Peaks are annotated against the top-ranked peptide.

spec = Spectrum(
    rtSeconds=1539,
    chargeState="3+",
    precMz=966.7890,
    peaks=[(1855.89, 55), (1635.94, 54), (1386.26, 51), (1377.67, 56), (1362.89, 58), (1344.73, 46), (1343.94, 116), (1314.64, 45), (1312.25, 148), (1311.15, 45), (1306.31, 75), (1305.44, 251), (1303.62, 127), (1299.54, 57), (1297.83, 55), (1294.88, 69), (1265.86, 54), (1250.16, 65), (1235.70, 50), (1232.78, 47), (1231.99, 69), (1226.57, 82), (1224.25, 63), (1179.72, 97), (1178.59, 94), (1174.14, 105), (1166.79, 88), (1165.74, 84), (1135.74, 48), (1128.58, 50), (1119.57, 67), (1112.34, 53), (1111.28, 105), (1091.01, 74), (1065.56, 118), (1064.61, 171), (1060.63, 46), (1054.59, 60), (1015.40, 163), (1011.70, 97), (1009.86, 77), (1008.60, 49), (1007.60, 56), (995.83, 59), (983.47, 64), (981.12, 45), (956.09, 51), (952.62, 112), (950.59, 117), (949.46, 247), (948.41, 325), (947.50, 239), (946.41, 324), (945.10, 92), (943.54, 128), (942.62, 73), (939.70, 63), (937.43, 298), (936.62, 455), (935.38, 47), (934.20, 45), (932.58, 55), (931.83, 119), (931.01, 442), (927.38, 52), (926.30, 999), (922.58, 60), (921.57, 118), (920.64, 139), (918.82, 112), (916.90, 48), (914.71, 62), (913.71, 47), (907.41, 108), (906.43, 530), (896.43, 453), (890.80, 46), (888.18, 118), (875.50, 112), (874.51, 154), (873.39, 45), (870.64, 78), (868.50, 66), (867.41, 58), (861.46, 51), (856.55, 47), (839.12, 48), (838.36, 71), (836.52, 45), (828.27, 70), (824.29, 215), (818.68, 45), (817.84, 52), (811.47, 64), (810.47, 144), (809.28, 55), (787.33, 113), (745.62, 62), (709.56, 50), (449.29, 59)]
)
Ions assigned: none made
Candidate: unidentified

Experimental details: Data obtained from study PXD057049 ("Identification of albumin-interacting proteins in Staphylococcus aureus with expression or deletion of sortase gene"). The sample is from Staphylococcus aureus. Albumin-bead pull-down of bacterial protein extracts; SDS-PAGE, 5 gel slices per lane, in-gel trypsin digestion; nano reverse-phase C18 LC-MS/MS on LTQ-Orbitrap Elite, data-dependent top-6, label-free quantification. The sample: genotype: srtA deletion; treatment: albumin bait; extract: albumin pull-down. Proteins were proteolysed with trypsin. The fragmentation method was CID, and the measurements were made on LTQ Orbitrap Elite. MS2 resolution: low (0.5 m/z tolerance).